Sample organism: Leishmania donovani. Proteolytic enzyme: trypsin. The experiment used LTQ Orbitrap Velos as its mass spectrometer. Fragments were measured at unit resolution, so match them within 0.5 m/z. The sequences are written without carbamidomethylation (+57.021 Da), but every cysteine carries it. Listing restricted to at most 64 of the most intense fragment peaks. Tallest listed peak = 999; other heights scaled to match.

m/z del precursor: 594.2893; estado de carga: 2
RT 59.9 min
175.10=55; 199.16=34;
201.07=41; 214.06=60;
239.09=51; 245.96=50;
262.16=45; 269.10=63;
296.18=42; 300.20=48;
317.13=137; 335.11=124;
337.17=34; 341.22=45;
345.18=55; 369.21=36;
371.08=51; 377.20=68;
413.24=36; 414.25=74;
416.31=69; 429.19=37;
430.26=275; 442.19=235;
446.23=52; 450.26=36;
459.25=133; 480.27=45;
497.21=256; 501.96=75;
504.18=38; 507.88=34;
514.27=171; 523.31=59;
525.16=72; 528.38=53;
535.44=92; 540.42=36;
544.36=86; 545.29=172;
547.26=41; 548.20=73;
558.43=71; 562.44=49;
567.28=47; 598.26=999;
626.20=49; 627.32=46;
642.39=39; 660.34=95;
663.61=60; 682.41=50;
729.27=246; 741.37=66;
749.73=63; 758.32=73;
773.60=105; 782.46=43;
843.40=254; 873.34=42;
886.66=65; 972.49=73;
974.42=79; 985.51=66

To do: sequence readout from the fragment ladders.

Precursor m/z 594.2893 at 2+ works out to 1186.564 Da neutral mass.

y series, C-terminal residue first, counted from water plus a proton (19.018):
y1 175.10: +156.08 = R
y2 262.16: +87.06 = S
y4 430.26: +168.10 = a gap that may be A + P (this step gives no order)
y6 598.26: +168.00 = a gap that may be A + P (this step gives no order)
y7 729.27: +131.01 = M
y8 843.40: +114.13 = N
y9 974.42: +131.02 = M
Last y ion to whole peptide (MH+): 213.15 = a gap that may be G + R, or N + V (this step gives no order)

The b series is read from the N-terminus and starts from a proton (1.007):
b 214.06: +213.05 = a gap that may be G + R, or N + V (this step gives no order)
b 345.18: +131.12 = M
b 459.25: +114.07 = N
b 758.32: +299.07 = a gap that may be L/I + W (this step gives no order)

Reading, N- to C-terminus: [213.05 Da]MNM[168.00 Da][168.10 Da]SR (unresolved stretches are given as masses).

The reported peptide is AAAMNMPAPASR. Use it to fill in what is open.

The gap of 213.05 is AAA, calculated 213.111.
The gap of 168.00 is PA, calculated 168.090.
The gap of 168.10 is PA, calculated 168.090.
Total: 1186.559 Da calculated, 1186.564 Da from the precursor.

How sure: 0.99
Assignments: 175.10 y1 | 262.16 y2 | 430.26 y4 | 598.26 y6 | 729.27 y7 | 843.40 y8 | 974.42 y9 | 214.06 b3 | 345.18 b4 | 459.25 b5 | 758.32 b8 | 514.27 y10-H2O²⁺ | 442.19 b5-NH3 | 741.37 b8-NH3 | 317.13 a4